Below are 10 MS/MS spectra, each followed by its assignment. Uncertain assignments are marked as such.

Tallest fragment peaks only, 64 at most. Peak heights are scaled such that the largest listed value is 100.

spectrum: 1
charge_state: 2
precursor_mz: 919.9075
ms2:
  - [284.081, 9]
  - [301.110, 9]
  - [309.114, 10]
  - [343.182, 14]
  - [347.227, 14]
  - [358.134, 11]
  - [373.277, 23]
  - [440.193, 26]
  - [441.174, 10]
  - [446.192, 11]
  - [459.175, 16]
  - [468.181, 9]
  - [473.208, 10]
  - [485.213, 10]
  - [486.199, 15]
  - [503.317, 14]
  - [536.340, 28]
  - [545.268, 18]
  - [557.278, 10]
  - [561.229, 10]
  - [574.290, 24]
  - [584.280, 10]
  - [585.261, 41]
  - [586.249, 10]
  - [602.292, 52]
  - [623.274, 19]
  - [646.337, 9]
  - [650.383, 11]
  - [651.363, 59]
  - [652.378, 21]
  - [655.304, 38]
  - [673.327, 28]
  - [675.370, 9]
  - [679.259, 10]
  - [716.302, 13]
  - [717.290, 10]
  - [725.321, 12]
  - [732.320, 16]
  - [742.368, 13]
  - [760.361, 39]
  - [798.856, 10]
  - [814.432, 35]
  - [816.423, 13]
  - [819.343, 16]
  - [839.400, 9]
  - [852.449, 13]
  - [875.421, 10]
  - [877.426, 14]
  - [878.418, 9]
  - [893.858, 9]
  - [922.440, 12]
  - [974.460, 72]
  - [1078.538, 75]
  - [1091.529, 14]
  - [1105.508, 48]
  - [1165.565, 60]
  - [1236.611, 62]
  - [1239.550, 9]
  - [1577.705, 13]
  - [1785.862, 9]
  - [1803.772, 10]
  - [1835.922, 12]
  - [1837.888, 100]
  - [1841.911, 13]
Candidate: DQGGTFQMC[Carbamidomethyl]YN[Deamidated]YLIK
ID confidence: confident
Mods: carbamidomethylation on C9 and deamidation on N11; Calculated monoisotopic mass: 1837.8015 Da; Cleavages seen: 9 of 14; From protein: Mucin-2 (Muc5b, E9Q5I3); Measured neutral mass: 1837.800 Da
Identified fragments: 284.081 [b3-NH3]; 301.110 [b3]; 358.134 [b4]; 373.277 [y3]; 441.174 [b5-H2O]; 459.175 [b5]; 536.340 [y4]; 651.363 [y5]; 716.302 [b7-H2O]; 717.290 [b7-NH3]; 732.320 [y11-H2O^2]; 814.432 [y6]; 974.460 [y7]; 1105.508 [y8]; 1577.705 [y13-H2O]

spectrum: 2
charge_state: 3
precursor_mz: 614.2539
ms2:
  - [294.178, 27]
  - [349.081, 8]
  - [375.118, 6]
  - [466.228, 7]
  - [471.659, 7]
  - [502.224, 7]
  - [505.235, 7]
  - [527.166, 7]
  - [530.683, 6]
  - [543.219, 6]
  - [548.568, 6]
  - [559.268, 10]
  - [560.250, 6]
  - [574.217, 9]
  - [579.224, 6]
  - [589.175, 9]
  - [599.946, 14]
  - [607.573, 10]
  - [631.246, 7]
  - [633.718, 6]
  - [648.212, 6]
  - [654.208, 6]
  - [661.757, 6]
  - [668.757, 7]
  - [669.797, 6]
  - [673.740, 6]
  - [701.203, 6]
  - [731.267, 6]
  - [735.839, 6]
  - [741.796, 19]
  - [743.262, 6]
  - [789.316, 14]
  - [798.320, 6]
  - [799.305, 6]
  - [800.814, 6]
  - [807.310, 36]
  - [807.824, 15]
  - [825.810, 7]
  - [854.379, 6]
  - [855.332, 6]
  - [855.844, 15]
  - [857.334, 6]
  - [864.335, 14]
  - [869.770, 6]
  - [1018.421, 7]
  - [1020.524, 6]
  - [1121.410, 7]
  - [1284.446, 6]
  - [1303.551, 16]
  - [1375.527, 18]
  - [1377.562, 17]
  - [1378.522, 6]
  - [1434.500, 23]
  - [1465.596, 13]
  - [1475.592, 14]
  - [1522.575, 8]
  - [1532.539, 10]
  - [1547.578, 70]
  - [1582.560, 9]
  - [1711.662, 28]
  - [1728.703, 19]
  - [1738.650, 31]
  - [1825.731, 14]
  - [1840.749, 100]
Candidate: LNMEAINYMAADGDFK with a calcium ion in place of two protons (+37.947 Da) (unlocalised)
ID confidence: doubtful
Measured neutral mass: 1839.740 Da
Identified fragments: 294.178 [y2]; 466.228 [y4]; 741.796 [y13^2]; 807.310 [y14^2]; 855.332 [y15-H2O^2]; 864.335 [y15^2]; 1375.527 [b12]; 1547.578 [b14]; 1840.749 [prec]

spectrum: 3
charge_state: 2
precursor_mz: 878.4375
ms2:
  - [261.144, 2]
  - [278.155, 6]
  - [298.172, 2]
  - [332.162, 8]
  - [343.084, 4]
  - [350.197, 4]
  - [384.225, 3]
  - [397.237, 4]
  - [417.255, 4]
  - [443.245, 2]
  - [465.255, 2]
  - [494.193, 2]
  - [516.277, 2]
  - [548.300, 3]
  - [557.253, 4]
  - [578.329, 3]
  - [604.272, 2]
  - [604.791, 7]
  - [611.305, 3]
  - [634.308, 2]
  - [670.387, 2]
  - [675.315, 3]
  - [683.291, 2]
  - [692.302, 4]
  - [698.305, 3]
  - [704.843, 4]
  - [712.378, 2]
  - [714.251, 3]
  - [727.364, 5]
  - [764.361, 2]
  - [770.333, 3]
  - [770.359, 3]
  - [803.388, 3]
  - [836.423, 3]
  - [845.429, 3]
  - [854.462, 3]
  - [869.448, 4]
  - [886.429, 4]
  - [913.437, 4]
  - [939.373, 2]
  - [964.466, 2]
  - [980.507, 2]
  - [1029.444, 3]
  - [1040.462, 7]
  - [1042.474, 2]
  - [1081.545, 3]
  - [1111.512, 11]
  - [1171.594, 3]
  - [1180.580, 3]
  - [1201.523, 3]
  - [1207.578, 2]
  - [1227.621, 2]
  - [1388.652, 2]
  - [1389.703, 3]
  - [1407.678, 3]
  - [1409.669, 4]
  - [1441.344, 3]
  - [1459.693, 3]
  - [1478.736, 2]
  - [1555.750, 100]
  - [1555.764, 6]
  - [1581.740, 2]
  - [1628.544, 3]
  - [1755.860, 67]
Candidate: SIPAYLAETLYYAMK + a sodium ion in place of a proton (+21.982 Da) (site open)
ID confidence: fairly confident
From protein: Annexin A5 (Anxa5, P48036); Measured neutral mass: 1754.860 Da
Identified fragments: 278.155 [y2]; 298.172 [b3]; 332.162 [y3-NH3]; 516.277 [int. PAYLA]; 675.315 [y5]; 869.448 [prec-H2O^2]; 1040.462 [y8]; 1081.545 [b10]; 1111.512 [y9]; 1207.578 [y10-NH3]; 1407.678 [b12]; 1478.736 [b13]; 1555.750 [y13]; 1755.860 [prec]

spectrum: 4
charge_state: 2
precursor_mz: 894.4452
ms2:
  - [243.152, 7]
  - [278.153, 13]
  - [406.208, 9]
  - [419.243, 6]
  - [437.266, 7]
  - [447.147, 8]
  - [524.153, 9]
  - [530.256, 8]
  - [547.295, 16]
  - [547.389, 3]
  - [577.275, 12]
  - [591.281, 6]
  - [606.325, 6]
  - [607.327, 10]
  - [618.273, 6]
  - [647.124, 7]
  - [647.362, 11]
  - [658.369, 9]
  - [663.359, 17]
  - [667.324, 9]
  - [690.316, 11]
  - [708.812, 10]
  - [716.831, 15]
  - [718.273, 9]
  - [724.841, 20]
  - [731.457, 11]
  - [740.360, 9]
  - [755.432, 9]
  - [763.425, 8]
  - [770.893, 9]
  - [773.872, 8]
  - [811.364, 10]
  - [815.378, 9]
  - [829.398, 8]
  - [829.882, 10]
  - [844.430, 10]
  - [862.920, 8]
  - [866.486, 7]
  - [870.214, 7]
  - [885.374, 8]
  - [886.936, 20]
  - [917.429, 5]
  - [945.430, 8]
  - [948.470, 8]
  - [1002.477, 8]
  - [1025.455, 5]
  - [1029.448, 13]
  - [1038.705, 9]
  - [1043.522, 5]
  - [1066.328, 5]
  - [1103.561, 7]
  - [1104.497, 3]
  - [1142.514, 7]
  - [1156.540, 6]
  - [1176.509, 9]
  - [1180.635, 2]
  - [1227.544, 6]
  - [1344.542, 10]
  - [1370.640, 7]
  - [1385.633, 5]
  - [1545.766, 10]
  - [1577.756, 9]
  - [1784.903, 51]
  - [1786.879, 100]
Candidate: unassigned
Measured neutral mass: 1786.876 Da

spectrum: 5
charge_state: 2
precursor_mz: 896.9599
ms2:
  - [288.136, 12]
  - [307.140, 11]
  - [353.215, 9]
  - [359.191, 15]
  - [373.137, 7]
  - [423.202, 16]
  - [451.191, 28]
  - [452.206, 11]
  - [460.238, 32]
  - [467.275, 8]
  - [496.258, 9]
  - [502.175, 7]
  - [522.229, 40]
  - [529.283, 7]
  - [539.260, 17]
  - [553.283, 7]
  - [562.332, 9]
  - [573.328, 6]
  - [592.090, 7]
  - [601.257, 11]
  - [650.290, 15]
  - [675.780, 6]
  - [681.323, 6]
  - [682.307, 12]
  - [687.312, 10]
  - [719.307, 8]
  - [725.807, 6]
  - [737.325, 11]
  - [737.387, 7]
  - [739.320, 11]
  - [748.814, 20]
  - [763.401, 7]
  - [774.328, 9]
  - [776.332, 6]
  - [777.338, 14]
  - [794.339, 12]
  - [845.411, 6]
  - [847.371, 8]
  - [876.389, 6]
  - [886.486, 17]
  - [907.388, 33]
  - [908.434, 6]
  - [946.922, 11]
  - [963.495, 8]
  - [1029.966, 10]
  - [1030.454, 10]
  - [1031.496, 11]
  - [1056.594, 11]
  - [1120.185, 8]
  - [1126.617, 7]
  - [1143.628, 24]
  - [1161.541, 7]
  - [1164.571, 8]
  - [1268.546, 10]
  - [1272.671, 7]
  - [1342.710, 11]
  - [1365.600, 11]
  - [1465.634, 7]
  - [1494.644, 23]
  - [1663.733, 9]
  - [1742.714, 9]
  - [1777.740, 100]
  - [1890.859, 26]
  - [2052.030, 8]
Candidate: [Delta:H(2)C(2)]-FGGYAQSGLLAEITPDK
ID confidence: fairly confident
Mods: an acetaldehyde adduct on the N-terminus; Calculated monoisotopic mass: 1791.9043 Da; Cleavages seen: 10 of 16; From protein: Maltose/maltodextrin-binding periplasmic protein (malE, P0AEX9); Measured neutral mass: 1791.905 Da
Identified fragments: 288.136 [b3]; 359.191 [y3]; 423.202 [a4]; 451.191 [b4]; 460.238 [y4]; 522.229 [b5]; 573.328 [y5]; 650.290 [b6]; 719.307 [b7-H2O]; 737.325 [b7]; 776.332 [b8-H2O]; 794.339 [b8]; 886.486 [y8]; 1056.594 [y10]; 1126.617 [y11-NH3]; 1143.628 [y11]; 1342.710 [y13]

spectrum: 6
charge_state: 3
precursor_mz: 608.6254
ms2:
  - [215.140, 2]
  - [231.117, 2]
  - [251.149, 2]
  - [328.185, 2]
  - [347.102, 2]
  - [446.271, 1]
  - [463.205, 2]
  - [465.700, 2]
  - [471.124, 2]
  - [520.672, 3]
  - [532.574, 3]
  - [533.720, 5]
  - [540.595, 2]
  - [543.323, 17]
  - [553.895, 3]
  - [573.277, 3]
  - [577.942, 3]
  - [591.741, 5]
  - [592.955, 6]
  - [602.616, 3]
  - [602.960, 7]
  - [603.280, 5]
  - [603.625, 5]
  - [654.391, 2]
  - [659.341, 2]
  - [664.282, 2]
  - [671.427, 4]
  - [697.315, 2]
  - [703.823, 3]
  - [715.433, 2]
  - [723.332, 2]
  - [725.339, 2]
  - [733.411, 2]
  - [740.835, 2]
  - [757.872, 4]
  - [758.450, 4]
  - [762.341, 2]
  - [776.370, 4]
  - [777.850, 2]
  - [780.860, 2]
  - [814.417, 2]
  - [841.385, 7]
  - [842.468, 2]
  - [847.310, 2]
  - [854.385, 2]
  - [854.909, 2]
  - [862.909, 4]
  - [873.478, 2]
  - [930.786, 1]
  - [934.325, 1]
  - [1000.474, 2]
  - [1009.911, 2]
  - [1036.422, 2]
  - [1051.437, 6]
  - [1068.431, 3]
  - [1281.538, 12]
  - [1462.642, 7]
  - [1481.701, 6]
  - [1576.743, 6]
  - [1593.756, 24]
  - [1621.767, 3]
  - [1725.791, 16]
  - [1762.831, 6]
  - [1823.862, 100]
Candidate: VMLGETNPADSKPGTIR and a calcium ion in place of two protons (+37.947 Da), position not fixed by the fragments
ID confidence: fairly confident
Measured neutral mass: 1822.854 Da
Identified fragments: 231.117 [b2]; 446.271 [y4]; 543.323 [y5]; 602.616 [prec-H2O^3]; 602.960 [prec-NH3^3]; 654.391 [y6-NH3]; 671.427 [y6]; 703.823 [y13-NH3^2]; 740.835 [y14^2]; 758.450 [y7]; 854.385 [y16-NH3^2]; 862.909 [y16^2]; 873.478 [y8]; 1281.538 [b12]; 1462.642 [y14-H2O]; 1576.743 [y15-NH3]; 1593.756 [y15]; 1823.862 [prec]

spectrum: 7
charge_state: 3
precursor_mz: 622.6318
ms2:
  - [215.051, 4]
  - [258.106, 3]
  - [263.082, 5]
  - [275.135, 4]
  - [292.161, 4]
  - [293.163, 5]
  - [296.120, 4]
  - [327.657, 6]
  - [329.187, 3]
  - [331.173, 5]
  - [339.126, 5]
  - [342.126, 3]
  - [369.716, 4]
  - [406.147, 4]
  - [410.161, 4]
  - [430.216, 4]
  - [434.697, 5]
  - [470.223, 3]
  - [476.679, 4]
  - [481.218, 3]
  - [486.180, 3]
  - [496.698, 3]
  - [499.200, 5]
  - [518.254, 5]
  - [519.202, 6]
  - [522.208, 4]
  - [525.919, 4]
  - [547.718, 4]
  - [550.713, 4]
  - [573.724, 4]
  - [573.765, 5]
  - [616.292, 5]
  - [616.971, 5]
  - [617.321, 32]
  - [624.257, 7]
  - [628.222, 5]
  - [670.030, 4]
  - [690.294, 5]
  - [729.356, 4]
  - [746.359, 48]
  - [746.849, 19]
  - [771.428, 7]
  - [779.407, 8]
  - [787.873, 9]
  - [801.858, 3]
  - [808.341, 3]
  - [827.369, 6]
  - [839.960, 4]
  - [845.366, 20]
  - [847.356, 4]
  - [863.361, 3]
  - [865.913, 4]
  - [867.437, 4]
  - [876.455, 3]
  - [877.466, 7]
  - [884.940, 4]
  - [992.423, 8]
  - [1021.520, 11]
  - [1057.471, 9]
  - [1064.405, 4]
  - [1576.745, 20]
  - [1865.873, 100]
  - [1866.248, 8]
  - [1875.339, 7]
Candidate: YKT[Dehydrated]PDEEFKEVEVDR
ID confidence: doubtful
Other candidates: YKTPD[Dehydrated]EEFKEVEVDR - doubtful; YKTPDE[Dehydrated]EFKEVEVDR - doubtful; YKTPDEE[Dehydrated]FKEVEVDR - doubtful
From protein: Collagen alpha-1(XII) chain (Col12a1, Q60847); Measured neutral mass: 1864.874 Da
Identified fragments, taking the likeliest candidate: 275.135 [b2-NH3]; 292.161 [b2]; 296.120 [int. T[Dehydrated]PD]; 342.126 [int. PDE]; 518.254 [y4]; 616.292 [b10-H2O^2]; 616.971 [prec-NH3^3]; 617.321 [y5]; 729.356 [y6-NH3]; 746.359 [y6]; 787.873 [y13^2]; 827.369 [b7-H2O]; 845.366 [b7]; 992.423 [b8]; 1021.520 [y8]; 1576.745 [b13]; 1865.873 [prec]

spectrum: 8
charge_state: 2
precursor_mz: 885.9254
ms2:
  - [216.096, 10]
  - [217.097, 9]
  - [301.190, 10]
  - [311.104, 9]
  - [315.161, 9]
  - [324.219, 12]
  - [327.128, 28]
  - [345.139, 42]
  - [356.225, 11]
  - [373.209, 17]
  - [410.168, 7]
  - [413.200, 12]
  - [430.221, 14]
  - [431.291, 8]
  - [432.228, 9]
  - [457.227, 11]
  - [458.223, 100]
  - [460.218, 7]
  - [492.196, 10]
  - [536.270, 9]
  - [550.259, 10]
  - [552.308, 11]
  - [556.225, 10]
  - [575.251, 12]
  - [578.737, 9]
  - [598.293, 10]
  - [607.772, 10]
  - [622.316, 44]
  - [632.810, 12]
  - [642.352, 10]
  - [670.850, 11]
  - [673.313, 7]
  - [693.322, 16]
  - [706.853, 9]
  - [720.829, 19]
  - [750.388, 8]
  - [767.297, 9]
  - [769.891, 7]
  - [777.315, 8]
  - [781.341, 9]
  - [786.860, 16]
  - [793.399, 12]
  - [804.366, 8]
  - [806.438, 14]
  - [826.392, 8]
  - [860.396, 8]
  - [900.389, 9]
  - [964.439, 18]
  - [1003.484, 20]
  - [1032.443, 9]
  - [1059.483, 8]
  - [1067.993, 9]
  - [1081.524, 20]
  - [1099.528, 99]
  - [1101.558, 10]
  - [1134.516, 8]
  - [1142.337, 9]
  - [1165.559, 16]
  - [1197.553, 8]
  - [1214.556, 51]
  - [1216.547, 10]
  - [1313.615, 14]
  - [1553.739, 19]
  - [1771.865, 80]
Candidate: NTELVDP[Oxidation]SFQWHGPK
ID confidence: doubtful
Other candidates: NTELVDPSFQW[Oxidation]HGPK - doubtful
Measured neutral mass: 1769.836 Da
Identified fragments, taking the likeliest candidate: 216.096 [b2]; 301.190 [y3]; 327.128 [b3-H2O]; 345.139 [b3]; 457.227 [int. ELVD]; 458.223 [b4]; 550.259 [y9^2]; 607.772 [y10^2]; 804.366 [b14-NH3^2]; 1081.524 [y9-H2O]; 1099.528 [y9]; 1214.556 [y10]; 1313.615 [y11]

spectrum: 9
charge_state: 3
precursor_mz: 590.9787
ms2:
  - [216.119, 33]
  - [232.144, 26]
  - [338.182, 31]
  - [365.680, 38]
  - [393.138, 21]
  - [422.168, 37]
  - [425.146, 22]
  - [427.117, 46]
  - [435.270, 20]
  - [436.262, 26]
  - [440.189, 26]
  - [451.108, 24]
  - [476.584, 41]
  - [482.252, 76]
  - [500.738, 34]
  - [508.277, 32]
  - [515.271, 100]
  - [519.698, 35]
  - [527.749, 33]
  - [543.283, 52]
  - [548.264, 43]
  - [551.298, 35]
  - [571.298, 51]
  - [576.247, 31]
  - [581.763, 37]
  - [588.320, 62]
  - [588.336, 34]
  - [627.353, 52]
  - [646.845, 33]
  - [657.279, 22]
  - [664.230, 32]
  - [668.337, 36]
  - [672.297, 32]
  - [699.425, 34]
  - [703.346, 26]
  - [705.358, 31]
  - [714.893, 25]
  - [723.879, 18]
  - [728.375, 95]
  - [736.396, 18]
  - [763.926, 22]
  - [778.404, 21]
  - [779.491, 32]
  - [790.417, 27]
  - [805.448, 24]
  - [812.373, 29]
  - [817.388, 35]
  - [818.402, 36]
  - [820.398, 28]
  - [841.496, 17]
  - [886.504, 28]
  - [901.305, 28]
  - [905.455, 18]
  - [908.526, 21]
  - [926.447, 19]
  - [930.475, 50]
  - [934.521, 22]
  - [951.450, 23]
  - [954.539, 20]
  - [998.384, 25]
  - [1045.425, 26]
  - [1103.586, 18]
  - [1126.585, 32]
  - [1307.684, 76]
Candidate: GAVVHYTILNN[Deamidated]HIYR
ID confidence: confident
Mods: deamidation on N11; Calculated monoisotopic mass: 1769.9213 Da; Cleavages seen: 8 of 14; From protein: Protein O-glucosyltransferase 3 (Poglut3, G5E897); Measured neutral mass: 1769.914 Da
Identified fragments: 338.182 [y2]; 515.271 [y12^3]; 571.298 [y4-NH3]; 588.320 [y4]; 703.346 [y5]; 728.375 [b7]; 817.388 [y6]; 930.475 [y7]; 954.539 [b9]; 1126.585 [y9-H2O]; 1307.684 [y10]

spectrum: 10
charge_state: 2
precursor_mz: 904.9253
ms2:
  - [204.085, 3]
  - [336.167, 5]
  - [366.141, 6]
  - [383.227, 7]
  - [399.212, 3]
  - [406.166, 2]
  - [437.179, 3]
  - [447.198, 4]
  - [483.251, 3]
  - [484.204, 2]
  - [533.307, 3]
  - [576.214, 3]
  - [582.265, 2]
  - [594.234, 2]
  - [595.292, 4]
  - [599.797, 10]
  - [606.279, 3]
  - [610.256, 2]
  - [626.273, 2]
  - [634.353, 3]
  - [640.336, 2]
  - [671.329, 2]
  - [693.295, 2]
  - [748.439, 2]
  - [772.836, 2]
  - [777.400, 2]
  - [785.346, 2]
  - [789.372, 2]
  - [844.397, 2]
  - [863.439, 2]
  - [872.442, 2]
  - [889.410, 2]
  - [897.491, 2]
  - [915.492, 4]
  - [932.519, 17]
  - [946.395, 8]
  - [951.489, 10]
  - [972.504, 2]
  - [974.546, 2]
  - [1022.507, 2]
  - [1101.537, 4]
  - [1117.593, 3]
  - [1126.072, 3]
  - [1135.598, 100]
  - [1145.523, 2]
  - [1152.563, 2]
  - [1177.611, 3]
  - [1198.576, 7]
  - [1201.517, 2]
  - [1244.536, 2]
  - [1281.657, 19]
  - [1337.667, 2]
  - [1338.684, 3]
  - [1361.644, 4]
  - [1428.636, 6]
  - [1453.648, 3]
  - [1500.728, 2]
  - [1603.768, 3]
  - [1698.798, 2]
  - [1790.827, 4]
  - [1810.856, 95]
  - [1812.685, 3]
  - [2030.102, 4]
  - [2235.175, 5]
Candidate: GFNQYPPPTLKDDC[Carbamidomethyl]R picked at isotope +1
ID confidence: tentative
Measured neutral mass: 1807.836 Da (M+1 peak)
Identified fragments: 447.198 [b4]; 582.265 [a5]; 599.797 [y10^2]; 610.256 [b5]; 671.329 [b12-NH3^2]; 693.295 [y5]; 789.372 [y6-NH3]; 889.410 [y7-H2O]; 1101.537 [y9]; 1198.576 [y10]; 1361.644 [y11]; 1603.768 [y13]

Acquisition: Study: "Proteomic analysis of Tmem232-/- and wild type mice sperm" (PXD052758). The sample was sourced from Mus musculus. The study asks how loss of the transmembrane protein TMEM232 causes immotile, malformed sperm and male infertility in mice. Sperm from caudal epididymides of three Tmem232 knockout and three wild-type adult mice were compared by TMT-labelled quantitative proteomics. Digestion enzyme: trypsin. MS used: timsTOF Pro. The peak lists were processed by MaxQuant, which moves fragments of known charge to their 1+ m/z.